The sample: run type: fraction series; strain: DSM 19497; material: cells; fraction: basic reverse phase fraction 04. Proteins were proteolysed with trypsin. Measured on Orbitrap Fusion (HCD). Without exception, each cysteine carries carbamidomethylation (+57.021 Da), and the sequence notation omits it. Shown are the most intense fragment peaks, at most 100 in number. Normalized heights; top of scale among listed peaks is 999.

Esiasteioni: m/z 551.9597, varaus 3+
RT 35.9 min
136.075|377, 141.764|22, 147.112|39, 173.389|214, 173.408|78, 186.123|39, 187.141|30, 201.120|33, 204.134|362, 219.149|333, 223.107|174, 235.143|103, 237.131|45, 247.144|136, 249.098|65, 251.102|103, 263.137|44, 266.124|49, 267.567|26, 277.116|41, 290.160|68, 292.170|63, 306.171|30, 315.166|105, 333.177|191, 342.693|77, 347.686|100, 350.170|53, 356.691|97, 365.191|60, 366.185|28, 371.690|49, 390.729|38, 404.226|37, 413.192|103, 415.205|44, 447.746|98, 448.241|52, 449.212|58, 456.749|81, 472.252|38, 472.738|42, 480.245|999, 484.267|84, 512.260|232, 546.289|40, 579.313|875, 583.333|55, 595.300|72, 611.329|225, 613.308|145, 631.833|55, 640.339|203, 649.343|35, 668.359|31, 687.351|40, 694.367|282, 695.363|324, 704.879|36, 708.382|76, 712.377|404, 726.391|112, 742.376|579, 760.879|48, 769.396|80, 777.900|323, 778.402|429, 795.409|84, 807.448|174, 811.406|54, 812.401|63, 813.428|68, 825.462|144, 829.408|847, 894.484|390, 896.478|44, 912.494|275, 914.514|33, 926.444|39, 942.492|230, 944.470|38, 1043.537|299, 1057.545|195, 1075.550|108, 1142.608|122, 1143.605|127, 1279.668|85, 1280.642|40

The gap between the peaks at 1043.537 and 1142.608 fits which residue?
For a gap of 99.071, the match is valine (V), with residue mass 99.068.

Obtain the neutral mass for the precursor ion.
Take the m/z, subtract 1.00728, multiply what remains by 3, and you get 1652.857 Da.

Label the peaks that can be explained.
immonium Y: 136.08
y1+: 147.11
y2-H2O+: 186.12
y2+: 204.13
a2+: 219.15
internal-SY-CO: 223.11
internal-YV-CO: 235.14
b2+: 247.14
internal-SY: 251.10
internal-YV: 263.14
internal-QH: 266.12
internal-FE: 277.12
y5++: 290.16
b5++: 306.17
y3-H2O+: 315.17
y3+: 333.18
b6-H2O++: 347.69
internal-SYV: 350.17
b6++: 356.69
internal-QHV: 365.19
y6++: 371.69
b7-H2O++: 404.23
internal-FQH: 413.19
y7++: 415.21
b8-H2O++: 447.75
b8-NH3++: 448.24
b8++: 456.75
y4+: 480.25
a4+: 484.27
b4+: 512.26
y5+: 579.31
a5+: 583.33
b5+: 611.33
y11++: 640.34
b6-H2O+: 694.37
b6+: 712.38
y6+: 742.38
y13++: 777.90
y13++ 13C: 778.40
b7-H2O+: 807.45
b7+: 825.46
y7+: 829.41
b8-H2O+: 894.48
b8+: 912.49
y8+: 942.49
y9+: 1043.54
b9-H2O+: 1057.55
b9+: 1075.55
y10+: 1142.61
y10+ 13C: 1143.61
y11+: 1279.67

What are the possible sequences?
VFQHVTLSYVFEGK
Est. probability: 99%